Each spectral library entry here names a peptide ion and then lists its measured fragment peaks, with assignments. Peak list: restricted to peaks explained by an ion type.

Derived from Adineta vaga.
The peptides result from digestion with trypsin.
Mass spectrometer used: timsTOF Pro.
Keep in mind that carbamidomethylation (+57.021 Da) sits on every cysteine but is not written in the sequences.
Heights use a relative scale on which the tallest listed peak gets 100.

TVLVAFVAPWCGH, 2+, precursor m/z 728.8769
213.159(2%) VL internal
296.195(2%) b3-H2O
314.206(22%) b3
318.183(4%) VAF internal
355.120(3%) y3-H2O
373.131(5%) y3
385.284(4%) a4
389.221(3%) AFVA internal
413.278(10%) b4
417.250(3%) VAFV internal
431.266(4%) LVAF internal
444.171(4%) PWC internal
466.305(7%) b5-H2O
484.314(9%) b5
501.193(3%) PWCG internal
559.206(10%) y4
572.276(3%) y10(2+)
603.388(3%) a6
613.370(10%) b6-H2O
631.386(7%) b6
656.262(100%) y5
719.871(2%) p-H2O(2+)
783.476(2%) b8-H2O
826.367(22%) y7
973.431(29%) y8
1044.471(30%) y9
1143.542(8%) y10
1256.620(4%) y11
Chance of being right: 99%

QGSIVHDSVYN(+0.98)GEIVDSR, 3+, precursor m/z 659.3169
237.134(4%) VH internal
262.151(22%) y2
295.170(5%) y5(2+)
302.098(5%) N(+0.98)GE internal
377.182(18%) y3
403.697(17%) b8-H2O(2+)
453.233(5%) b9-H2O(2+)
465.164(10%) YN(+0.98)GE internal
467.259(4%) b5-H2O
476.249(50%) y4
527.247(39%) y9(2+)
589.329(46%) y5
592.272(12%) b11-H2O(2+)
653.316(75%) p-H2O(3+)
685.313(5%) b13-H2O(2+)
694.312(4%) b13(2+)
718.370(23%) y6
737.361(5%) b7
746.339(4%) y13(2+)
746.846(7%) y13(2+) iso1
775.402(29%) y7
807.359(16%) b8-NH3
872.421(5%) y8-H2O
890.422(100%) y8
892.418(5%) b17-H2O(2+)
895.935(12%) y16(2+)
905.446(12%) b9-H2O
906.431(41%) b9-NH3
923.463(11%) b9
924.455(29%) y17(2+)
1053.490(32%) y9
1069.494(16%) b10-NH3
1086.527(4%) b10
1240.572(4%) b12-H2O
Chance of being right: 99%

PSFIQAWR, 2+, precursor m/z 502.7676
313.186(3%) IQA internal
314.151(5%) b3-H2O
332.157(9%) b3
343.189(4%) y2-H2O
344.175(7%) y2-NH3
386.182(2%) QAW internal
389.218(4%) FIQ internal
432.233(7%) y3
445.243(4%) b4
494.266(3%) p-NH3(2+)
560.297(48%) y4
573.304(2%) b5
673.379(53%) y5
812.394(2%) b7-H2O
820.450(51%) y6
889.469(7%) y7-H2O
890.446(2%) y7-NH3
907.479(100%) y7
Chance of being right: 99%